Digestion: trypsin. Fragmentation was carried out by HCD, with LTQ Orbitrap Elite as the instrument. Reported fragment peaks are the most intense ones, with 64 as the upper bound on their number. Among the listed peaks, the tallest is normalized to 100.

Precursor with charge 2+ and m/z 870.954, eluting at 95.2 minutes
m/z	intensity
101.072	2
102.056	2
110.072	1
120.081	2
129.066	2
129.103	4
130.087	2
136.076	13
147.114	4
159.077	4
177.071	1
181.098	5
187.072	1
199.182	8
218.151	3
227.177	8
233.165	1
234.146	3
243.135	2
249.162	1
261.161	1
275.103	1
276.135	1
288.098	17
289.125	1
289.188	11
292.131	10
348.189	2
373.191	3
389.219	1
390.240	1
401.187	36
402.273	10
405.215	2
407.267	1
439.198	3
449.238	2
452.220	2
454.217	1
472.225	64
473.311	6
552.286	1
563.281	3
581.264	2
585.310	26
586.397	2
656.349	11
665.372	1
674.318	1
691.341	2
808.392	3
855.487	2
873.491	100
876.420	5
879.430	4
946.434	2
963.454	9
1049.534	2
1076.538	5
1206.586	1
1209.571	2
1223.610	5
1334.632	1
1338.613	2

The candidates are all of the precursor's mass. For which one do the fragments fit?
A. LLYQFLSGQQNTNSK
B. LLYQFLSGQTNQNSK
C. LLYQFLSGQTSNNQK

Choice A, LLYQFLSGQQNTNSK.

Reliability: confident
Assigned peaks: {"imm(Q)": 101.07, "imm(F)": 120.08, "y1-H2O": 129.10, "y1-NH3": 130.09, "imm(Y)": 136.08, "y1": 147.11, "a2": 199.18, "b2": 227.18, "y2": 234.15, "y3": 348.19, "b3": 390.24, "y4": 449.24, "y5": 563.28, "b5": 665.37, "y6-NH3": 674.32, "y6": 691.34, "y8": 876.42, "y9-NH3": 946.43, "y9": 963.45, "y10": 1076.54, "y11-NH3": 1206.59, "y11": 1223.61, "y12-NH3": 1334.63}
Further peaks fit a co-eluting peptide: TGEIEC(cam)GLAGGIESMSK/2 at m/z 869.91, with b2 159.08, y4 452.22, y5 581.26, y8 808.39, y9 879.43, y11 1049.53, y12 1209.57, y13 1338.61